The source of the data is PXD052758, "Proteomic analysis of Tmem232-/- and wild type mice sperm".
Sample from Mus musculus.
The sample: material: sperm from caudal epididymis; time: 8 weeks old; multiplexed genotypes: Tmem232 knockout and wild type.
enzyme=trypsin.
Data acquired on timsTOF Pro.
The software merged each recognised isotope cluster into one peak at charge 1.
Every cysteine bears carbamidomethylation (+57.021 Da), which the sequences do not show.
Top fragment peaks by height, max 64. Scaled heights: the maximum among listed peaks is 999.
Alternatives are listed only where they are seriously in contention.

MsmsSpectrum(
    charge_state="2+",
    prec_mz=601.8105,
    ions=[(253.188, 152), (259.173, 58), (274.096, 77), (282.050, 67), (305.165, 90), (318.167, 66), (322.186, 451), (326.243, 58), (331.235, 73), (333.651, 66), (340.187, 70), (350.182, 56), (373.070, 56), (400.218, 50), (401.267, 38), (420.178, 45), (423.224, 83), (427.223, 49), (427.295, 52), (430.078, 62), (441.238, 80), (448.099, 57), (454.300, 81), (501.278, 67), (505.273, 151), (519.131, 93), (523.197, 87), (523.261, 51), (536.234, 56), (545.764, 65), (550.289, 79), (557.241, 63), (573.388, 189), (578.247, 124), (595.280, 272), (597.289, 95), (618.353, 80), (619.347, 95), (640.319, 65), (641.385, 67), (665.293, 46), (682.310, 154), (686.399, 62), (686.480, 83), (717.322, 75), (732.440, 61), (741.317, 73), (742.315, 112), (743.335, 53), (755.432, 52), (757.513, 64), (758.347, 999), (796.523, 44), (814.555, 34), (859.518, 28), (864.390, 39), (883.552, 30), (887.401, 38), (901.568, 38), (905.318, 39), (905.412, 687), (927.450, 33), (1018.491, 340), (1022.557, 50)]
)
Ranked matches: {"ALLFYGTDFR": "near certain"}
PTMs: none
Source protein: GDP-fucose protein O-fucosyltransferase 4 (Fut11, Q8BHC9)
Protein positions: 115-124
Measured neutral mass: 1201.606 Da
What each peak is: {"y2": 322.19, "y5": 595.28, "y6": 758.35, "y7": 905.41, "y8": 1018.49, "y6-NH3": 741.32, "y7-H2O": 887.40}